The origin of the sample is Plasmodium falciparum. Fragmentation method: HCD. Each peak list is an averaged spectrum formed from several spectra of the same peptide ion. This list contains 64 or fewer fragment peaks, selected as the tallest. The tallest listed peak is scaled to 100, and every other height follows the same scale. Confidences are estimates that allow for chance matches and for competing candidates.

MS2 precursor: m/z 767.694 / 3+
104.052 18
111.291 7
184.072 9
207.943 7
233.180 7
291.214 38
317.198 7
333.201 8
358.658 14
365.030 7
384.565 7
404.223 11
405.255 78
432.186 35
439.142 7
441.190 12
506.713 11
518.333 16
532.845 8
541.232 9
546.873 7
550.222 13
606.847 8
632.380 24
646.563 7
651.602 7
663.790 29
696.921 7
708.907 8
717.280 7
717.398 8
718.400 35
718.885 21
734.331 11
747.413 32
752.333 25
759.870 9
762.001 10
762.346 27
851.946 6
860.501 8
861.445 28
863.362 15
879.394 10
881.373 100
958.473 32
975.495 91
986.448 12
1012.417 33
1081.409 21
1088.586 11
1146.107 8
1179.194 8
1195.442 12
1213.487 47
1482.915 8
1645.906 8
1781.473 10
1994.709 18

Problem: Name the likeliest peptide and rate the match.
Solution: [iTRAQ4plex]-STAC[Carbamidomethyl]STEMSNINNDNINK[iTRAQ4plex] (0.99)

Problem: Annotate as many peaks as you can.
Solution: 104.05 [immonium M] | 291.21 [y(1)+] | 404.22 [b(3)+] | 405.26 [y(2)+] | 518.33 [y(3)+] | 632.38 [y(4)+] | 734.33 [b(6)-H2O+] | 747.41 [y(5)+] | 752.33 [b(6)+] | 861.45 [y(6)+] | 863.36 [b(7)-H2O+] | 881.37 [b(7)+] | 958.47 [y(7)-NH3+] | 975.50 [y(7)+] | 1012.42 [b(8)+] | 1088.59 [y(8)+] | 1213.49 [b(10)+]

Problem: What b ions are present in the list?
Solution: b3, b6, b7, b8 and b10.

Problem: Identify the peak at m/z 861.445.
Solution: That's y(6)+ at m/z 861.445, in other words the last 6 residues (NDNINK), charge 1+.

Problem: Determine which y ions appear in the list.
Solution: y1, y2, y3, y4, y5, y6, y7 and y8.